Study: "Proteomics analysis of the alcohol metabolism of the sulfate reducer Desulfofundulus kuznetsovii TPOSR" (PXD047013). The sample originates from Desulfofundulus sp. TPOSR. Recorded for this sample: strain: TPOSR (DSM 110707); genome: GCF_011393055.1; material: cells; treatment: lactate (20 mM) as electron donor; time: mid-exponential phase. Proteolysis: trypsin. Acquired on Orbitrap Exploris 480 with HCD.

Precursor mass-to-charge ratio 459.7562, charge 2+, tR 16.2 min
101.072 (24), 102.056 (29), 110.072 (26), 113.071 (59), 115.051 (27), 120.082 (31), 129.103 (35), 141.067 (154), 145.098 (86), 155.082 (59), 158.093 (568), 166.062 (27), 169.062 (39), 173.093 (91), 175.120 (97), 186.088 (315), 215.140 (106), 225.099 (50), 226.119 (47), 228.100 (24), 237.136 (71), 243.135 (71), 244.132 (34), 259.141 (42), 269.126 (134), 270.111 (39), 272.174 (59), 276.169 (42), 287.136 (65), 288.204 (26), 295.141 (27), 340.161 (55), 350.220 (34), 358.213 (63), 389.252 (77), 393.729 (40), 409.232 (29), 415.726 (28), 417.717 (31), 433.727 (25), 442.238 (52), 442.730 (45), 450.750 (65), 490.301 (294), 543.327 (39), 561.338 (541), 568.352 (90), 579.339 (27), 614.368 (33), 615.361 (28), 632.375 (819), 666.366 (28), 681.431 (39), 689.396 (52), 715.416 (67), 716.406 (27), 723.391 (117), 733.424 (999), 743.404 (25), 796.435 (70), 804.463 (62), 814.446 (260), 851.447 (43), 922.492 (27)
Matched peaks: 175.120: y_1; 276.169: y_2; 389.252: y_3; 490.301: y_4; 561.338: y_5; 632.375: y_6; 733.424: y_7; 804.463: y_8; 186.088: b_2; 287.136: b_3; 543.327: y_5-H2O; 614.368: y_6-H2O; 715.416: y_7-H2O; 358.213: y_7-H2O++; 393.729: y_8-H2O++; 169.062: b_2-NH3; 269.126: b_3-H2O; 270.111: b_3-NH3; 340.161: b_4-H2O; 158.093: a_2; 259.141: a_3; 450.750: parent-H2O++; 145.098: internal-AT-CO; 155.082: internal-AT-H2O; 173.093: internal-AT; 215.140: internal-TL; 226.119: internal-ATA-H2O; 244.132: internal-ATA
First choice: NATAATLTR
Probability: 0.99
Formula: C37H67N13O14; Mass error: +5.2 ppm; Share of listed intensity explained: 73%; Bonds covered: 8 of 8; Protein match: Glutamate synthase domain-containing protein 2 (SAMN02745219_02632, A0A1M6JKA8); Residues: 8-16; Peptide ends: one end was not made by the enzyme